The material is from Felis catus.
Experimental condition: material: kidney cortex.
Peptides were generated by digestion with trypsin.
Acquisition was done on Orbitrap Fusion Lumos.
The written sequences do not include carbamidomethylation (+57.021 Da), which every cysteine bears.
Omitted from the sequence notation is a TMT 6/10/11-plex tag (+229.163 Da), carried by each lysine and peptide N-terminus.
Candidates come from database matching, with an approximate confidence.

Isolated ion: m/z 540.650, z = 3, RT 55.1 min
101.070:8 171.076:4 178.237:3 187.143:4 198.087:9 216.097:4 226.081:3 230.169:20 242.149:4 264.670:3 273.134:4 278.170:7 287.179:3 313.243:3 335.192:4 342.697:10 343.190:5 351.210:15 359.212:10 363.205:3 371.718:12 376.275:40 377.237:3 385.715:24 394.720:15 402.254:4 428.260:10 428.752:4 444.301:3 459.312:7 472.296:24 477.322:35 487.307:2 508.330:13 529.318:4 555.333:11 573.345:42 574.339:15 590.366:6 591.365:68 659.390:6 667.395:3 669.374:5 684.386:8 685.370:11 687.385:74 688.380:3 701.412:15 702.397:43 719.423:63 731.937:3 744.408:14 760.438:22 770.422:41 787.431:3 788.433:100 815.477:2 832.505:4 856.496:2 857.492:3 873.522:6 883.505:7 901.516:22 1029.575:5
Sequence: ELTNTLQNTK
Conf.: 99%
Next best: -
Chemical formula: C64[13C]8H124N16[15N]2O23; Monoisotopic mass: 1618.9296 Da; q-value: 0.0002; Protein: S100A12 (E3UTY8); Location: 40-49; Protein's organism: Felis catus; Observed mass: 1618.928 Da
Peak identities: y1 at 376.275, y2 at 477.322, y3 at 591.365, y4 at 719.423, y5 at 832.505, b1 at 359.212, b2 at 472.296, b3 at 573.345, b4 at 687.385, b5 at 788.433, b6 at 901.516, b7 at 1029.575, y2-H2O at 459.312, y3-NH3 at 574.339, y3-H2O^2 at 287.179, y4-H2O at 701.412, y4-NH3 at 702.397, y4-H2O^2 at 351.210, y5-NH3 at 815.477, b3-H2O at 555.333, b4-H2O at 669.374, b5-H2O at 770.422, b6-H2O at 883.505, a2 at 444.301, a4 at 659.390, a5 at 760.438, a6 at 873.522, internal TN-H2O at 198.087, internal TN at 216.097, internal LQ at 242.149, Imm-Q at 101.070, intact tag at 230.169